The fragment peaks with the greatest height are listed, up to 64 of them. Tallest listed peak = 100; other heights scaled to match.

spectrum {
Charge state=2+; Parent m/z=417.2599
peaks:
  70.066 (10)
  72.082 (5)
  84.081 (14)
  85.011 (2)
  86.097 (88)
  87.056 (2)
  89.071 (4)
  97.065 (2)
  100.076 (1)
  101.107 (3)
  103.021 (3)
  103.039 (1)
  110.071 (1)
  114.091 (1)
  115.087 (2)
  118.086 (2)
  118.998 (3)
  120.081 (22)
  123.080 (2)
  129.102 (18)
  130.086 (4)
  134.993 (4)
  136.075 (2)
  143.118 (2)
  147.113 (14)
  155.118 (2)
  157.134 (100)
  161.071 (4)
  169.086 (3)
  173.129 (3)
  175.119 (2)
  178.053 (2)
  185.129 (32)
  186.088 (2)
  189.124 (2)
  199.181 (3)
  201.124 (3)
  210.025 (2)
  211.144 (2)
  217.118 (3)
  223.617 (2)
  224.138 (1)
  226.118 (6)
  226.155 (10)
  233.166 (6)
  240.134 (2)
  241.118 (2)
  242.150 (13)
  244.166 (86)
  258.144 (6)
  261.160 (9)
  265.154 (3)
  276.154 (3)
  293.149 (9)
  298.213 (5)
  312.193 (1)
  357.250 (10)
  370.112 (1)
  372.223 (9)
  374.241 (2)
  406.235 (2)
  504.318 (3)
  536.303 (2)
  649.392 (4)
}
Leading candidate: IALFIEK
Estimated confidence: medium, 75%
Also possible: IAIEFIK - very low, 10%
Precursor neutral mass: 832.505 Da
Fragment annotation for the first candidate:
* 84.081 = Imm-K-NH3
* 86.097 = Imm-L/I
* 101.107 = Imm-K
* 120.081 = Imm-F
* 129.102 = y1-H2O
* 130.086 = y1-NH3
* 147.113 = y1
* 157.134 = a2
* 185.129 = b2
* 233.166 = int. LF-CO
* 258.144 = y2-H2O
* 261.160 = int. LF
* 276.154 = y2
* 298.213 = b3
* 374.241 = int. LFI
* 536.303 = y4
* 649.392 = y5

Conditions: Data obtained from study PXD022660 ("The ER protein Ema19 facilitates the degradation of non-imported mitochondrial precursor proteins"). Species in the dataset: Chlamydomonas reinhardtii and Saccharomyces cerevisiae. Experimental condition: material: cell lysate; medium: full medium with 2% glucose; extract: GFP-Trap co-immunoprecipitation, on-bead tryptic digest. Peptides were produced with trypsin as the protease. Spectrometer: Q Exactive HF. Where isotope peaks gave a fragment's charge, it was converted to its singly charged m/z.